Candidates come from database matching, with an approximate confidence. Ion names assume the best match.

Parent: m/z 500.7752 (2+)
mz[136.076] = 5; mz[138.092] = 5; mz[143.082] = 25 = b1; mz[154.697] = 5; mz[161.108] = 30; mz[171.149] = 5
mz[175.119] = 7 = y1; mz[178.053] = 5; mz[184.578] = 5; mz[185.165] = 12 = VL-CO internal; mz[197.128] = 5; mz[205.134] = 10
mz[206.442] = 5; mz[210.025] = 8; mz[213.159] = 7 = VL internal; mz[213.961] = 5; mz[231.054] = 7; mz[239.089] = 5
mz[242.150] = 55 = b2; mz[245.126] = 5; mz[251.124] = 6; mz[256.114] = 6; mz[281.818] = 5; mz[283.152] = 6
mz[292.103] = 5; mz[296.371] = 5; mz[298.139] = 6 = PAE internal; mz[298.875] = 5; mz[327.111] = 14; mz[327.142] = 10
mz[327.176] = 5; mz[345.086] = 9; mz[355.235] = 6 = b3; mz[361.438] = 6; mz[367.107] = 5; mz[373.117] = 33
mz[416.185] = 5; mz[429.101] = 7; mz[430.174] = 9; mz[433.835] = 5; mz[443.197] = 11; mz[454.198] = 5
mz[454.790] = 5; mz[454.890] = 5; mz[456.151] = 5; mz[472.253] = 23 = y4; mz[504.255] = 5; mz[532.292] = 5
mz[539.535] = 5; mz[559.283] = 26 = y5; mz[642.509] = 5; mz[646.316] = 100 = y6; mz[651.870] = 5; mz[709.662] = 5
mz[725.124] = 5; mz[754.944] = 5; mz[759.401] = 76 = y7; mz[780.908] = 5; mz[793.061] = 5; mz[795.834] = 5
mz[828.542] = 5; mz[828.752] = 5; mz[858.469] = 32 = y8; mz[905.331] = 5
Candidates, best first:
1. [+43.0058]-VVLSSPAER (confidence 80%)

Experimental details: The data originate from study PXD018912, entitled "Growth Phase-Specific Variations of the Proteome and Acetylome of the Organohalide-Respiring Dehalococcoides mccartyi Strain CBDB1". Organism(s): Dehalococcoides mccartyi CBDB1. Recorded for this sample: strain: CBDB1; material: cells; medium: carbonate-buffered synthetic medium with acetate, hydrogen and 1,2,3-trichlorobenzene. Protease: trypsin.